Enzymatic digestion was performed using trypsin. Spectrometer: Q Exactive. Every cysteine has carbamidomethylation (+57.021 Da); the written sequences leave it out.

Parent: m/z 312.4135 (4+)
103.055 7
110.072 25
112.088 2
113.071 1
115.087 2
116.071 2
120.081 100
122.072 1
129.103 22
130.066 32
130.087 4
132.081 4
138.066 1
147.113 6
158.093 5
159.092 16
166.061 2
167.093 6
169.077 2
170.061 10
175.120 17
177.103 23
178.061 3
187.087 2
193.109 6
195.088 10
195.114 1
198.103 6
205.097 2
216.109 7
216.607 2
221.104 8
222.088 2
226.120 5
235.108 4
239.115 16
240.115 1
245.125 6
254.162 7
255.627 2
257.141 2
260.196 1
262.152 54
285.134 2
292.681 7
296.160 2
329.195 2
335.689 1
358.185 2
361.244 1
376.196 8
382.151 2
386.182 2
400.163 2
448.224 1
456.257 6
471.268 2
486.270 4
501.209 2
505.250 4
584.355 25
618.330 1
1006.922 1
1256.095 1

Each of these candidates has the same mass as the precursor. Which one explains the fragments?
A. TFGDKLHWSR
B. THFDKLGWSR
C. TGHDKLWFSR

THFDKLGWSR, listed as B.

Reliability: 0.99
Peak identities: 110.072 [imm H] | 112.088 [imm R-17] | 120.081 [imm F] | 158.093 [y1-17] | 159.092 [imm W] | 175.120 [y1] | 216.109 [y3-17^2] | 221.104 [b2-18] | 239.115 [b2] | 245.125 [y2-17] | 257.141 [int(HF-28)] | 262.152 [y2] | 285.134 [int(HF)] | 358.185 [b9^3] | 386.182 [b3] | 400.163 [int(HFD)] | 448.224 [y3] | 501.209 [b4] | 505.250 [y4] | 618.330 [y5]